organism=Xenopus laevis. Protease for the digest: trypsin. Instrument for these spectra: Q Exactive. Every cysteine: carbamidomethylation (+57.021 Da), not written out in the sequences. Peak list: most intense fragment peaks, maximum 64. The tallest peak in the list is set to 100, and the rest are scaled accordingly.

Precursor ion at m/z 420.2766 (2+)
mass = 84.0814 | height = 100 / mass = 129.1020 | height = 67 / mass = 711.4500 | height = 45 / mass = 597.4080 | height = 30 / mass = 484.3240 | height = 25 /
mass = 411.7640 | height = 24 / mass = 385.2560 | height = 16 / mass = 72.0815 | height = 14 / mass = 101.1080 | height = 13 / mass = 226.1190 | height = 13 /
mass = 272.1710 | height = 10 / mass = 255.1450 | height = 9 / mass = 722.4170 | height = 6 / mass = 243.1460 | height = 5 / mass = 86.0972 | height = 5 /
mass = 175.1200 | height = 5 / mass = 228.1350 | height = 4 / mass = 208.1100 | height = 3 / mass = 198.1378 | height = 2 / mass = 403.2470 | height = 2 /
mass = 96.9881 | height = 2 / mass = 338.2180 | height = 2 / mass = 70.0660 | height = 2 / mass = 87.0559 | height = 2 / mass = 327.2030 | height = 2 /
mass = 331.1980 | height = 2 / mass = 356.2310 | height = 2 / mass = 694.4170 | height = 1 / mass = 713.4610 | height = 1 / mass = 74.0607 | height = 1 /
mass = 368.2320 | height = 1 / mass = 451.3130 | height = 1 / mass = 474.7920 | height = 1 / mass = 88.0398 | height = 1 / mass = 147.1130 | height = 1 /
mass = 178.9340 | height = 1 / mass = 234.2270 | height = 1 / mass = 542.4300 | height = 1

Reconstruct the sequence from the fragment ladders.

Precursor m/z 420.2766, charge 2+, neutral mass 838.539 Da.

From a start of water plus a proton (19.018), the y ions read from the C-terminal end:
y1 175.1200: +156.1022 = R
y2 272.1710: +97.0510 = P
y3 385.2560: +113.0850 = L/I
y4 484.3240: +99.0680 = V
y5 597.4080: +113.0840 = L/I
y6 711.4500: +114.0420 = N
Gap between the last y ion and the whole peptide (MH+): 128.10 = K

b ladder (N-terminus first), start = proton (1.007):
b2 243.1460: +242.1387 = a gap that could be E + L/I, or K + N
b3 356.2310: +113.0850 = L/I

The peptide that matches is KNLVLPR, with a calculated mass of 838.539 Da. The mass differences alone cannot distinguish L from I.

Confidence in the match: 0.99
What each peak is: imm(P) = 70.0660, imm(V) = 72.0815, imm(K-NH3) = 84.0814, imm(L/I) = 86.0972, imm(N) = 87.0559, a1 = 101.1080, y1 = 175.1200, b2-NH3 = 226.1190, NL internal = 228.1350, b2 = 243.1460, y2-NH3 = 255.1450, y2 = 272.1710, NLV internal = 327.2030, b3-H2O = 338.2180, b3 = 356.2310, y3-NH3 = 368.2320, y3 = 385.2560, precursor-NH3++ = 411.7640, y4 = 484.3240, y5 = 597.4080, y6-NH3 = 694.4170, y6 = 711.4500